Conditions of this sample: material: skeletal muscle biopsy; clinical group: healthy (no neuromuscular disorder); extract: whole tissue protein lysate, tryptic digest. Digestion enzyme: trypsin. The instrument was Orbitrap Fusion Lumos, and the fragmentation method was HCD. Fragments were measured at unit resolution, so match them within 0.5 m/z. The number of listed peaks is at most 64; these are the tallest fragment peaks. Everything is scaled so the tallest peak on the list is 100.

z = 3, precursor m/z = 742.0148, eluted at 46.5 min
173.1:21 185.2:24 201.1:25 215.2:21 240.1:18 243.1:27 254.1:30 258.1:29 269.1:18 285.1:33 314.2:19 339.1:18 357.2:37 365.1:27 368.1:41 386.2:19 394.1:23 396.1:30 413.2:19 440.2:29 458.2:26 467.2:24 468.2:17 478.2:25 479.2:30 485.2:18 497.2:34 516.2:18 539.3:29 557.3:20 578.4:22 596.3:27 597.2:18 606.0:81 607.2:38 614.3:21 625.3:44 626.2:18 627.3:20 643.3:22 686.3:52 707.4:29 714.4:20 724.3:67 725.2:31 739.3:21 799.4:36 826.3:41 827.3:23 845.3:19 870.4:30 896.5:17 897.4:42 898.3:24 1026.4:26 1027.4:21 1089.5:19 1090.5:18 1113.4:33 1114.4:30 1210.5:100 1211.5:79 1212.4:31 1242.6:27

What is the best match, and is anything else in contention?
1. VTAVNAAGNSEPSEASNFISCR: 98%

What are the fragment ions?
a2 173.1, b2 201.1, b3-H2O 254.1, y3 365.1, y4 478.2, b5 485.2, b6-NH3 539.3, y10^2+ 557.3, y11^2+ 606.0, y5 625.3, y5 M+1 626.2, b7 627.3, y6 739.3, y15^2+ 799.4, y7 826.3, y7 M+1 827.3, y17^2+ 870.4, y8 897.4, y8 M+1 898.3, y9 1026.4, y9 M+1 1027.4, y10 1113.4, y11 1210.5, y11 M+1 1211.5